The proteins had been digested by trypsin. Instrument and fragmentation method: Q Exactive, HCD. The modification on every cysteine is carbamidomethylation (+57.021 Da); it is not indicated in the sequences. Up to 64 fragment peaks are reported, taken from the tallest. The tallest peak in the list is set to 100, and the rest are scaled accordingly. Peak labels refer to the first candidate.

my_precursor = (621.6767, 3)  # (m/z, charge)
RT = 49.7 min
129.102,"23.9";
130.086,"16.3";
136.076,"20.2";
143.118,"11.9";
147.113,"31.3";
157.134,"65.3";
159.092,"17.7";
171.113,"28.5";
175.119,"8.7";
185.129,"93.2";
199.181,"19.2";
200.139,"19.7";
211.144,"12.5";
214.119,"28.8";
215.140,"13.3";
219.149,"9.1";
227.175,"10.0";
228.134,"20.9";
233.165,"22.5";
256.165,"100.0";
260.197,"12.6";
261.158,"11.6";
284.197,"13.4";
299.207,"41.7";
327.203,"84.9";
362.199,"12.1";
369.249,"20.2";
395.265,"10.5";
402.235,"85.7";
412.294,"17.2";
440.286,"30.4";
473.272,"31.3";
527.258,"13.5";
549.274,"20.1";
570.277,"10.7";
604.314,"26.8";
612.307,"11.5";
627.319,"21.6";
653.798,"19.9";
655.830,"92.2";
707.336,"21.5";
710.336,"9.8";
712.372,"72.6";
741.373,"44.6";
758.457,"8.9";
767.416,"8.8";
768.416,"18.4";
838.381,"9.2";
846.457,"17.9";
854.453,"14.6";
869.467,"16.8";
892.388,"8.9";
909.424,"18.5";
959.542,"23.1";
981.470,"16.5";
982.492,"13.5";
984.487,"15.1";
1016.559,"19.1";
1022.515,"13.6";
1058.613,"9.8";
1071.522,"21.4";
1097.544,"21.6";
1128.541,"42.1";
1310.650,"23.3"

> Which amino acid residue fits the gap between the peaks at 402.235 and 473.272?
Delta = 71.037; match: alanine (A) (residue mass 71.037).

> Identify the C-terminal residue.
Lysine, symbol K.

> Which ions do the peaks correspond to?
147.11	y1 +K
402.24	y4 +PGT
473.27	y5 +A
604.31	y6 +M
741.37	y7 +H
854.45	y8 +I
1097.54	y10 +DQ
549.27	y10++
627.32	y12++ +GV
1310.65	y13 +G
655.83	y13++
712.37	y14++ +L
185.13	b2 +LA
256.17	b3 +A
327.20	b4 +A
440.29	b5 +I
129.10	y1-H2O
130.09	y1-NH3
228.13	y5-H2O++
157.13	a2
299.21	a4
412.29	a5
143.12	internal LG-CO
171.11	internal LG
199.18	internal IL-CO
214.12	internal AAA
227.18	internal IL
284.20	internal ILG
369.25	internal AAIL

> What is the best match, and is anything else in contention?
* LAAAILGGVDQIHMAPGTK, almost certain, 99%